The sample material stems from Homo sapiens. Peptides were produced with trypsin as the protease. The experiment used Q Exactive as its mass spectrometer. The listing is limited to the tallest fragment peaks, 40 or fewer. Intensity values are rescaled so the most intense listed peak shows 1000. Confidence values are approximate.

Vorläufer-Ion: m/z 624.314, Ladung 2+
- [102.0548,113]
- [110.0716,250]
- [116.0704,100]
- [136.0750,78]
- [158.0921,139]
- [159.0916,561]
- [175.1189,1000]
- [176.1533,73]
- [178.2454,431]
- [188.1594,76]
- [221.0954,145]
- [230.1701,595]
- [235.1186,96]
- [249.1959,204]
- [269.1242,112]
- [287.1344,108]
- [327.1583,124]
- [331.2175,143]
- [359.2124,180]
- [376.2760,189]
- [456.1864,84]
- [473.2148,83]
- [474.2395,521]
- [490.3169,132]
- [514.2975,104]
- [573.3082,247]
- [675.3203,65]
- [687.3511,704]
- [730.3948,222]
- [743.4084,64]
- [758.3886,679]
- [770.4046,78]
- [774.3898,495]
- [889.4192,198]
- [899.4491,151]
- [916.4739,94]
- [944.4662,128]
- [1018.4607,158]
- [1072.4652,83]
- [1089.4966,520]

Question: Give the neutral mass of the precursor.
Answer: It is 1246.613 Da, since (m/z − 1.00728) × 2 gives that value.

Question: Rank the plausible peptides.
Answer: (+229.16)-EDVNAWER 0.99

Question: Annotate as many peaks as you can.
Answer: y1 175.1189, y5 675.3203, y6 774.3898, y7 889.4192, b1 359.2124, b2 474.2395, b3 573.3082, b4 687.3511, b5 758.3886, b6 944.4662, y1-NH3 158.0921, y2-NH3 287.1344, y3-NH3 473.2148, a1 331.2175, a5 730.3948, a6 916.4739, imm E 102.0548, imm W 159.0916, tag ion 230.1701

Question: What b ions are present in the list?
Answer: b1, b2, b3, b4, b5 and b6.

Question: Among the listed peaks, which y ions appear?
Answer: y1, y5, y6 and y7.

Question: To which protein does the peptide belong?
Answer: Alpha-aminoadipic semialdehyde synthase, mitochondrial (AASS, Q9UDR5), residues 31 to 38.